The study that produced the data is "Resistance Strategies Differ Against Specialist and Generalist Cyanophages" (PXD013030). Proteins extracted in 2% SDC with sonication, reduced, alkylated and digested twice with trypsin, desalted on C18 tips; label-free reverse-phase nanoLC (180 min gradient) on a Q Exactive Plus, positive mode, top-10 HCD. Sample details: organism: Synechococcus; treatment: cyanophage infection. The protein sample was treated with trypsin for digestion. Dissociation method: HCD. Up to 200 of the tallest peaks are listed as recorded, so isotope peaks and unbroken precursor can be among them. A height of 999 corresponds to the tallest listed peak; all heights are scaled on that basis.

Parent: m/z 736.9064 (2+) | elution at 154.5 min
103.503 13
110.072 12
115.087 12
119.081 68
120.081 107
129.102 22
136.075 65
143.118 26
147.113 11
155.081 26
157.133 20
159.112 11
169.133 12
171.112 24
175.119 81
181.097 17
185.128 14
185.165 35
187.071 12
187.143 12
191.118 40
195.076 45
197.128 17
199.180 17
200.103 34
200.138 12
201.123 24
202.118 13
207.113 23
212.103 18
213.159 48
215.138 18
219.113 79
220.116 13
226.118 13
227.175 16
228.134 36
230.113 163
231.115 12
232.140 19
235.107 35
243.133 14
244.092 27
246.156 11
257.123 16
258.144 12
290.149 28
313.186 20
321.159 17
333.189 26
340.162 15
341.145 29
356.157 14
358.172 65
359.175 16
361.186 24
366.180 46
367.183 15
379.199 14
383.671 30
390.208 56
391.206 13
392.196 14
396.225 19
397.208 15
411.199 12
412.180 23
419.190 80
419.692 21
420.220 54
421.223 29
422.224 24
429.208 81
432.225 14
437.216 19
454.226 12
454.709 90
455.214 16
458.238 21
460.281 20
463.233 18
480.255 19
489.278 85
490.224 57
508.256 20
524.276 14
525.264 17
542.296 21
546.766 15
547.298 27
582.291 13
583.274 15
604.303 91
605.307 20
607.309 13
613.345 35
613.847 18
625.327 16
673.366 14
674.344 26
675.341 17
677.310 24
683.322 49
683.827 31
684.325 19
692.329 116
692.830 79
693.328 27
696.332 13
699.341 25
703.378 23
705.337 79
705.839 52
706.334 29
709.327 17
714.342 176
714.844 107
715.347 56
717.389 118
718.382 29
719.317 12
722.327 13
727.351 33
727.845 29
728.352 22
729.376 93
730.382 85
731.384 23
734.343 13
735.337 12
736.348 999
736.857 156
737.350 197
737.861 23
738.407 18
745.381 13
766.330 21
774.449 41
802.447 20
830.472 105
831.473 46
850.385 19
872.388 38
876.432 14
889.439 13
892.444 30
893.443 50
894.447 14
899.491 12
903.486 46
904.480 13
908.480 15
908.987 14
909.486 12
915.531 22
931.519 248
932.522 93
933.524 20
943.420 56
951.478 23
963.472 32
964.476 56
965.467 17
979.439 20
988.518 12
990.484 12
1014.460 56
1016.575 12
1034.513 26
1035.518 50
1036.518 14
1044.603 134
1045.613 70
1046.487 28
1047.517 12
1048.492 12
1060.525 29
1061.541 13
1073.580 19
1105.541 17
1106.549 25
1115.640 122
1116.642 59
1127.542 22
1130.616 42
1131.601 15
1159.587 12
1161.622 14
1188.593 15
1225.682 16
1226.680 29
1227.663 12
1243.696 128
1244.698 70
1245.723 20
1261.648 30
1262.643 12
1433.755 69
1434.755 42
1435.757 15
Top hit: TQQALTLLDVGTGR - secure
Elemental formula: C62H109N19O22
Calculated monoisotopic mass: 1471.7995 Da
Error: -0.8 ppm
Intensity explained: 27%
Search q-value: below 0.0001
Order not fixed by the main ion series: T1-Q2
Assigned peaks:
ion	m/z
y9+	931.519
b2+	230.113
y10+	1044.603
y12+	1243.696
y11+	1115.640
y7+	717.389
y8+	830.472
y9+ isotope	932.522
y6+	604.303
y5+	489.278
y1+	175.119
b4+	429.208
y12+ isotope	1244.698
y10+ isotope	1045.613
b3+	358.172
y11+ isotope	1116.642
y4+	390.208
y8+ isotope	831.473
y12-H2O++	613.345
b3-NH3+	341.145
y12-NH3+	1226.680
y3+	333.189
b4-NH3+	412.180
b5+	542.296
y6+ isotope	605.307
y9+ 2nd isotope	933.524
internal QAL	313.186
y2+	232.140
b2-H2O+	212.103
y12-H2O++ isotope	613.847
b5-NH3+	525.264
b6-H2O+	625.327
y12-H2O+	1225.682
b3+ isotope	359.175
b3-H2O+	340.162
a2+	202.118
b4-H2O+	411.199
b2+ isotope	231.115
internal VGT	258.144